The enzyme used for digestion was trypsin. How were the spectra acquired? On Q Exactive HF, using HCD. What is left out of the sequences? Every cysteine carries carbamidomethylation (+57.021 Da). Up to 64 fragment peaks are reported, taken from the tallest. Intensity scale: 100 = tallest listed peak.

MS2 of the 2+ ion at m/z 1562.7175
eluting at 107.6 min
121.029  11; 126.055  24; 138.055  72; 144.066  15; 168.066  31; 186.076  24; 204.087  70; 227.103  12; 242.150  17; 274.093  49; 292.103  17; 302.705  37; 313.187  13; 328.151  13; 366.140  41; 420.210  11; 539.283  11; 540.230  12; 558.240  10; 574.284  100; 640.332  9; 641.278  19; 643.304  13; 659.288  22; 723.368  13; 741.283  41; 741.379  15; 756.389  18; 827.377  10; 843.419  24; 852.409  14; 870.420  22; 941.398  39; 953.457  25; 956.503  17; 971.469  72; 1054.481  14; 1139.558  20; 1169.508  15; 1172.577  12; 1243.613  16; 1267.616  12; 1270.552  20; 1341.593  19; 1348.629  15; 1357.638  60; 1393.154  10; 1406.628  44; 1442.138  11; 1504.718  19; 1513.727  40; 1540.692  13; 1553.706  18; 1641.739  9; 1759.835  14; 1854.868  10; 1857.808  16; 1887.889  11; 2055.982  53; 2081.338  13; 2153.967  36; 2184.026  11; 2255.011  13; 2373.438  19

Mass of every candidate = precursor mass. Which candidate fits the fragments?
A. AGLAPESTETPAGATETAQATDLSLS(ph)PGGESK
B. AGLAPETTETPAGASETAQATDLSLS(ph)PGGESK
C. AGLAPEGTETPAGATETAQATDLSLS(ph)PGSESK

B. Tally of matched b and y ions: 17 for A, 26 for B and 5 for C.

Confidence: 99%
Assignments: 227.103 (internal-PE), 242.150 (b3), 313.187 (b4), 328.151 (internal-PET), 420.210 (y4), 539.283 (b6), 558.240 (internal-PETTE), 574.284 (y6), 640.332 (b7), 643.304 (y7-H3PO4), 659.288 (internal-PETTET), 723.368 (b8-H2O), 741.283 (y7), 741.379 (b8), 756.389 (y8-H3PO4), 843.419 (y9-H3PO4), 852.409 (b9-H2O), 870.420 (b9), 941.398 (y9), 953.457 (b10-H2O), 956.503 (y10-H3PO4), 971.469 (b10), 1054.481 (y10), 1139.558 (b12), 1169.508 (y11), 1172.577 (y12-H3PO4), 1243.613 (y13-H3PO4), 1267.616 (b14), 1270.552 (y12), 1341.593 (y13), 1357.638 (y28-H3PO4^2+), 1393.154 (y29-H3PO4^2+), 1406.628 (y28^2+), 1442.138 (y29^2+), 1513.727 (prec-H3PO4^2+), 1540.692 (y15), 1553.706 (prec-H2O^2+), 1641.739 (y16), 1759.835 (y18-H3PO4), 1854.868 (b20), 1857.808 (y18), 1887.889 (y20-H3PO4), 2055.982 (y22-H3PO4), 2153.967 (y22), 2184.026 (b23), 2255.011 (y23)